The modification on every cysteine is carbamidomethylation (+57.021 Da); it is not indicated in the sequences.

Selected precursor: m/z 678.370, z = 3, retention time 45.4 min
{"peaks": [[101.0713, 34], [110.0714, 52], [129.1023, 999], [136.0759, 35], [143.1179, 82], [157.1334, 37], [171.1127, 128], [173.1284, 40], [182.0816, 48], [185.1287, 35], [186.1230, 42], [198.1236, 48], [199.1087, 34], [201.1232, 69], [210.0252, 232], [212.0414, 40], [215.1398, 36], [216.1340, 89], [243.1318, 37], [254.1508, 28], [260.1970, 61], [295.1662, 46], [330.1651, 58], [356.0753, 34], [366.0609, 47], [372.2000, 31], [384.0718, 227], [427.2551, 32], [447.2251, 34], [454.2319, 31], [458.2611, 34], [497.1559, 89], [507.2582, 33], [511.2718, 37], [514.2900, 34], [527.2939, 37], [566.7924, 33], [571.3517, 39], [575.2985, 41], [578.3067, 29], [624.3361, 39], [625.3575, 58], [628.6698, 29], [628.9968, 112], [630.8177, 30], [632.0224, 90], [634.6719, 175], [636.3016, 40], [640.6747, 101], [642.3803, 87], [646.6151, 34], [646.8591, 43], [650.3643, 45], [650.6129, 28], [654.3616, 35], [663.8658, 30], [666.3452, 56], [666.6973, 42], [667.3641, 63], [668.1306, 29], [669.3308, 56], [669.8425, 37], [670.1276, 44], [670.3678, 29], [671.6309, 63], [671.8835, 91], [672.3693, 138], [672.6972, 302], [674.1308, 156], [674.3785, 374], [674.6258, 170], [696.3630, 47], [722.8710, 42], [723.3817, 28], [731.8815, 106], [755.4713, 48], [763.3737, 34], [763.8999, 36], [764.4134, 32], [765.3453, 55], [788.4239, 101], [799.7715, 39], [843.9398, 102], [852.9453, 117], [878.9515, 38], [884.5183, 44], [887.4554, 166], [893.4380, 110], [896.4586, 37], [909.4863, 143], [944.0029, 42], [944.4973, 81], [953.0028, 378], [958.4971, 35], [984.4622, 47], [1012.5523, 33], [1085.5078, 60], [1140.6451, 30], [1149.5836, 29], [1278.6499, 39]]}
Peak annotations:
260.20 → y2 +KL
507.26 → y4 +CS
636.30 → y5 +E
765.35 → y6 +E
893.44 → y7 +K
447.23 → y7 2+
511.27 → y8 2+ +K
1149.58 → y9 +Q
575.30 → y9 2+
696.36 → y11 2+ +IE
731.88 → y12 2+ +A
788.42 → y13 2+ +I
852.95 → y14 2+ +E
909.49 → y15 2+ +L
953.00 → y16 2+ +S
216.13 → b2 +KS
458.26 → b4 +LE
642.38 → b6 +IA
755.47 → b7 +I
843.94 → b14 2+
887.46 → b15 2+ +S
566.79 → y9-NH3 2+
630.82 → y10-H2O 2+
722.87 → y12-H2O 2+
944.00 → y16-H2O 2+
944.50 → y16-NH3 2+
198.12 → b2-H2O
199.11 → b2-NH3
625.36 → b6-NH3
672.37 → precursor-H2O 3+
672.70 → precursor-NH3 3+
330.17 → SLE internal
427.26 → LEIA internal
101.07 → Imm-Q
Shortlist:
#1 KSLEIAIEQKKEECSKL - confident, 99%
Formula: C87H153N23O30S
Calculated monoisotopic mass: 2032.0874 Da
Share of listed intensity explained: 35%
Bonds covered: 15 of 16
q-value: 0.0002
Organism: Homo sapiens
Observed mass: 2032.088 Da

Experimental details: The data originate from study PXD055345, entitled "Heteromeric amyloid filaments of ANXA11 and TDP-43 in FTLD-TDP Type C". Origin (species): Homo sapiens. The enzyme used for digestion was chymotrypsin. The fragmentation method was HCD, and the measurements were made on Q Exactive Plus.